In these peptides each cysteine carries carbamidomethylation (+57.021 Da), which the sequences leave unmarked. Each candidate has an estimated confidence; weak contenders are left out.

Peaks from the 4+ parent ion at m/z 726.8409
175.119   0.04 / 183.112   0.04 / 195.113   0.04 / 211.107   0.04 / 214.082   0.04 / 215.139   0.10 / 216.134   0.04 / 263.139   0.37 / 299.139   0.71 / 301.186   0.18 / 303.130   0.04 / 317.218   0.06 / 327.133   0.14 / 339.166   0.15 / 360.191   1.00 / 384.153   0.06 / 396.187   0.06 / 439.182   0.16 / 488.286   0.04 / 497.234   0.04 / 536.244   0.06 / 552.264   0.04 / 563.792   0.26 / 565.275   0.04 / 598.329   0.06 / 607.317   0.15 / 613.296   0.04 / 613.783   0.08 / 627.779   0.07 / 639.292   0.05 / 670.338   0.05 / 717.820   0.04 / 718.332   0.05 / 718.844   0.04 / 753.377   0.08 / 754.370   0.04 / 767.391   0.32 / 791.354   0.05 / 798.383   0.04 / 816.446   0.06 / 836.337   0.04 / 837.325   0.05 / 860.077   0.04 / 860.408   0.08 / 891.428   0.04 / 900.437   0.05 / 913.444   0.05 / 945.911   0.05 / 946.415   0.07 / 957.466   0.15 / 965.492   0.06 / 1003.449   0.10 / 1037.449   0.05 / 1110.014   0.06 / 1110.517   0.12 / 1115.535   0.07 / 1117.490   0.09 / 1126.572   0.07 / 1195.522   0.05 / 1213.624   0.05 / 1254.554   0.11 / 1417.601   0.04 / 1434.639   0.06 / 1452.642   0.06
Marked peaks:
y2	263.139
y3	360.191
y4	488.286
y10	1126.572
y10 2+	563.792
y23 3+	860.077
b2	327.133
b3	384.153
b9	1117.490
a2	299.139
internal PP	195.113
internal SK	216.134
internal PEPD	439.182
internal PPEDL	552.264
internal PEDLSK	670.338
y23 3+ 13C	860.408
Interpretation: YYGYTSRPEPDNHPTPPEDLSKPPF 90%
Mods: none
Order not shown by the fragments: Y4-E9, P10-T15, P16-S21, P24-F25

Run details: The study's record names Alteromonas macleodii and Ruegeria pomeroyi DSS-3. Conditions of this sample: strain: DSS-3; material: cells; medium: acetate. Protease used: trypsin. Spectra were acquired on Orbitrap Fusion.